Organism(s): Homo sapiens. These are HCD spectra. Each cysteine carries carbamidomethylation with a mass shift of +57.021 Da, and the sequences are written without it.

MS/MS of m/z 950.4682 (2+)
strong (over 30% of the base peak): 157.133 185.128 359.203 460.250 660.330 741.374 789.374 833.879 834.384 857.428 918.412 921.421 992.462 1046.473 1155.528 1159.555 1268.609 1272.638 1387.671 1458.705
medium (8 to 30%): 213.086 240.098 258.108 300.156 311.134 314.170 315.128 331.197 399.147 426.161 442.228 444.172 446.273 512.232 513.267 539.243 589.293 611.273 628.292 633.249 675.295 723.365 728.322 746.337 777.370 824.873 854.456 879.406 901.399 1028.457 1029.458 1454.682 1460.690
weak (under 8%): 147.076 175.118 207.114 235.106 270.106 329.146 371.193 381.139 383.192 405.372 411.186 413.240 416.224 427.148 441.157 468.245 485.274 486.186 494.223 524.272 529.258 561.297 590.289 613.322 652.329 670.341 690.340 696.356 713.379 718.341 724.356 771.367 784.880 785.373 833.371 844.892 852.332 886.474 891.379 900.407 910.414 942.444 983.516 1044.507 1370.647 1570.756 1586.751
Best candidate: AIEQADLLQEEAETPRS
Match probability: 99%
Mods: none
Formula: C79H130N22O32
Calculated mass: 1898.9222 Da
From protein: AP-1 complex subunit sigma-2 (AP1S2, P56377)
Location: 133-149
Species: Homo sapiens
Precursor neutral mass: 1898.922 Da
Identified fragments:
157.133: a2
185.128: b2
240.098: EQ-H2O internal
258.108: EQ internal
300.156: ADL internal
311.134: EQA-H2O internal
314.170: b3
315.128: QAD internal
329.146: EQA internal
359.203: y3
371.193: IEQ internal
413.240: ADLL internal
442.228: b4
444.172: EQAD internal
460.250: y4
485.274: a5
513.267: b5
589.293: y5
628.292: b6
660.330: y6
713.379: a7
723.365: b7-H2O
724.356: b7-NH3
741.374: b7
771.367: y7-H2O
784.880: y14-H2O++
785.373: y14-NH3++
789.374: y7
854.456: b8
900.407: y8-H2O
918.412: y8
1028.457: y9-H2O
1046.473: y9
1159.555: y10
1272.638: y11
1370.647: y12-NH3
1387.671: y12
1458.705: y13
1586.751: y14